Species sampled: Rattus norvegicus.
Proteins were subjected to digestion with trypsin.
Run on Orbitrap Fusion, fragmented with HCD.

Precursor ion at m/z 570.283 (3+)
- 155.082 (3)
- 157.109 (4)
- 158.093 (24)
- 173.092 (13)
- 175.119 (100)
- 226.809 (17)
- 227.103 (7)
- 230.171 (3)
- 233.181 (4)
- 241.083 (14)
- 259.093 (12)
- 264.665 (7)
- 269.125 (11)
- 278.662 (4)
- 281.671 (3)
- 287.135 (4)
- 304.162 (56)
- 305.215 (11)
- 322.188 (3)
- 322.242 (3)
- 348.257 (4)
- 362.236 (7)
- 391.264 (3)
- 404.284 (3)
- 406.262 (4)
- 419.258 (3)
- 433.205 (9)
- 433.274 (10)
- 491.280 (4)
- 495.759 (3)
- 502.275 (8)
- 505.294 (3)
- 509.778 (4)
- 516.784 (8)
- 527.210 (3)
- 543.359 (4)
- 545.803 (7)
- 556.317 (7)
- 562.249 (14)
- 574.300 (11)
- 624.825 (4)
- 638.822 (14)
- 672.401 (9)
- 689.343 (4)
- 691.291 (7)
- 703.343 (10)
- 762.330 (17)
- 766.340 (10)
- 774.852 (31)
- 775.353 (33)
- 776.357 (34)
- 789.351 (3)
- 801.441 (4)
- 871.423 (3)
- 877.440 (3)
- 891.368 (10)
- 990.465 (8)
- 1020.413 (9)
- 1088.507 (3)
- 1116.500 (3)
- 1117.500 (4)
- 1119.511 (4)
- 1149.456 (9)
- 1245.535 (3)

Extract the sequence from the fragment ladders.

The neutral mass of the precursor (m/z 570.283, 3+) is 1707.827 Da.

The y ions, taken from the C-terminus, build up from water plus a proton (19.018):
y1 175.119: +156.101 = R
y2 304.162: +129.043 = E
y3 433.205: +129.043 = E
y4 562.249: +129.044 = E
y5 691.291: +129.042 = E
y6 762.330: +71.039 = A
y7 891.368: +129.038 = E
y8 1020.413: +129.045 = E
y9 1149.456: +129.043 = E
Interval from the last y ion to the full peptide (MH+): 559.38 = possibly R + V, after taking off the terminal +304.21 (order not shown)

So far the sequence reads (559.38 Da)EEEAEEEER, with masses in place of the unread parts.

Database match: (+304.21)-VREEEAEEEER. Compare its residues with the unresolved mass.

Gap 559.38 -> (+304.21)-VR (559.377)
Peptide mass: 1707.824 Da (calculated).

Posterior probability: 0.99
Peak labels:
- 175.119: y1
- 304.162: y2
- 433.205: y3
- 562.249: y4
- 691.291: y5
- 762.330: y6
- 891.368: y7
- 1020.413: y8
- 1149.456: y9
- 404.284: b1
- 509.778: b6++
- 574.300: b7++
- 638.822: b8++
- 703.343: b9++
- 157.109: y1-H2O
- 158.093: y1-NH3
- 287.135: y2-NH3
- 543.359: b2-NH3
- 672.401: b3-NH3
- 801.441: b4-NH3
- 241.083: internal EE-H2O
- 259.093: internal EE
- 305.215: tag ion